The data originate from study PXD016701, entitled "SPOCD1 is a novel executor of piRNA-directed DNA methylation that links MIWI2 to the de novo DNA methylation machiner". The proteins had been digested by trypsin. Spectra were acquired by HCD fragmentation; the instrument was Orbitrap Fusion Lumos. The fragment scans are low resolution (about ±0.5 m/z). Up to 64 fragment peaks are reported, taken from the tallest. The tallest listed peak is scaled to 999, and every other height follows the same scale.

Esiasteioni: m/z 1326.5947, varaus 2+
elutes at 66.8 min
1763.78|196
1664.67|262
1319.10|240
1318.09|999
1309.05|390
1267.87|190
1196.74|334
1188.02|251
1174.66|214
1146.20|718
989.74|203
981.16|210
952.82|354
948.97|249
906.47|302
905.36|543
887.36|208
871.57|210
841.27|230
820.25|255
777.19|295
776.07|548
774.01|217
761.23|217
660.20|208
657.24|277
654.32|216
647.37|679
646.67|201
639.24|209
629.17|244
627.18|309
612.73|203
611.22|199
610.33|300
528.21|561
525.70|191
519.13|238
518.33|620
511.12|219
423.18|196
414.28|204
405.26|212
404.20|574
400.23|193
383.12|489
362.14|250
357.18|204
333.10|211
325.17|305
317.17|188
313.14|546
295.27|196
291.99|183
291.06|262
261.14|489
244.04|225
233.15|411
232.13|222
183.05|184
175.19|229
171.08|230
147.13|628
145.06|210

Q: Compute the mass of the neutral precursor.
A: Take the m/z, subtract 1.00728, multiply what remains by 2, and you get 2651.175 Da.

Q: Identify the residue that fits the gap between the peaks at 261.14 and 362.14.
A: The residue mass of threonine (T) is 101.05, which matches the gap of 101.00.

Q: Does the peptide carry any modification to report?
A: No, nothing to report.

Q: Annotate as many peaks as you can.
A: 175.19 = y1, 232.13 = y2, 233.15 = a2, 261.14 = b2, 333.10 = y3, 362.14 = b3, 404.20 = y4, 405.26 = y4+i, 518.33 = y5, 519.13 = y5+i, 639.24 = y11²⁺, 647.37 = y6, 657.24 = b6-NH3, 761.23 = b7, 887.36 = y8-H2O, 905.36 = y8, 906.47 = y8+i, 1146.20 = y20²⁺, 1196.74 = y21²⁺, 1664.67 = y14, 1763.78 = y15

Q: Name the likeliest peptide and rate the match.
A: LFTPTNSQVEEEDKEEEENATGR
Assignment confidence: secure